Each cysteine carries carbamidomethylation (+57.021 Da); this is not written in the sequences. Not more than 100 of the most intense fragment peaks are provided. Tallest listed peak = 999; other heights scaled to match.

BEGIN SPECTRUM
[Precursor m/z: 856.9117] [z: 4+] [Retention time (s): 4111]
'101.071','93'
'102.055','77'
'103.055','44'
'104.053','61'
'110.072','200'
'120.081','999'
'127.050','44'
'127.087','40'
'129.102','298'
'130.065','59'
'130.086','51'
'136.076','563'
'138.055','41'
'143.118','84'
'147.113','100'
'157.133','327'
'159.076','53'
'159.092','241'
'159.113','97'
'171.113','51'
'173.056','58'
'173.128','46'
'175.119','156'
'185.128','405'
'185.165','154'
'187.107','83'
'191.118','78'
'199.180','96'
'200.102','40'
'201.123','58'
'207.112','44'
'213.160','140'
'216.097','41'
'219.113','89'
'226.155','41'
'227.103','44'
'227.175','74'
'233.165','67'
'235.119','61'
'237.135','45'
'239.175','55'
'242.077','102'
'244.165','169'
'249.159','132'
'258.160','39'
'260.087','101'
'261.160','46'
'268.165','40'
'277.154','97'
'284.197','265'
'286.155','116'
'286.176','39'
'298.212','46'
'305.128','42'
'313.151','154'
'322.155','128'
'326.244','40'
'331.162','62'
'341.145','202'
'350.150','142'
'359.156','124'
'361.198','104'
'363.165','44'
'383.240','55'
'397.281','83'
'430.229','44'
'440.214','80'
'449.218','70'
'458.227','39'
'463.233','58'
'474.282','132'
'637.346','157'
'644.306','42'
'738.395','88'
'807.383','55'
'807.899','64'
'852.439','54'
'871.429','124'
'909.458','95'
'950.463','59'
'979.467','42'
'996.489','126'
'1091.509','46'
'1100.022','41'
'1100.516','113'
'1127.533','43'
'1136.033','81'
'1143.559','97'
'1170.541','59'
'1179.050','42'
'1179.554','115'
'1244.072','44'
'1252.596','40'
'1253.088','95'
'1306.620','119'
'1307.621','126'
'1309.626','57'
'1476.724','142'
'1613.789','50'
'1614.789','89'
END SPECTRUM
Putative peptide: GDSVVWYLFSAGNEADVHGIYFSGNTYLWR isolated at M+1
Confidence in the match: about even, 50%
Close rivals: GDSVVWYLFSAGN(deam)EADVHGIYFSGNTYLWR, less likely, 25%; anything else, less likely, 25%
Either deamidation, or the instrument picked a heavier isotope.
Neutral mass: 3423.618 Da (M+1 peak)
Identified fragments, assuming the first: 175.119: y1, 361.198: y2, 474.282: y3, 637.346: y4, 738.395: y5, 852.439: y6, 909.458: y7, 996.489: y8, 1143.559: y9, 1306.620: y10, 1476.724: y12, 1613.789: y13, 1100.022: y19(2+), 1179.050: y21(2+), 1252.596: y22(2+), 173.056: b2, 260.087: b3, 359.156: b4, 458.227: b5, 644.306: b6, 979.467: y8-17, 1091.509: y19-17(2+), 1170.541: y21-17(2+), 1244.072: y22-17(2+), 242.077: b3-18, 341.145: b4-18, 440.214: b5-18, 331.162: a4, 430.229: a5, 143.118: internal GI-28, 159.076: internal SA, 159.113: internal SV-28, 171.113: internal GI, 187.107: internal SV, 216.097: internal NT, 233.165: internal LF-28, 237.135: internal VH, 249.159: internal YL-28, 258.160: internal VW-28, 261.160: internal LF, 268.165: internal SVV-18, 277.154: internal YL, 286.155: internal VW, 286.176: internal SVV, 322.155: internal WY-28, 350.150: internal WY, 363.165: internal FSAG, 449.218: internal VWY, 463.233: internal WYL, 102.055: Imm-E, 110.072: Imm-H, 120.081: Imm-F, 136.076: Imm-Y, 159.092: Imm-W, 1100.516: y19(2+)+i, 1179.554: y21(2+)+i, 1253.088: y22(2+)+i, 1307.621: y10+i, 1614.789: y13+i

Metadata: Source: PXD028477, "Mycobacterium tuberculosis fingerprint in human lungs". Organisms in this study: Homo sapiens and Mycobacterium tuberculosis H37Rv. Sample details: material: exhaled breath condensate; extract: total protein, trypsin digest. enzyme=trypsin. Mass spectrometer: Q Exactive HF-X.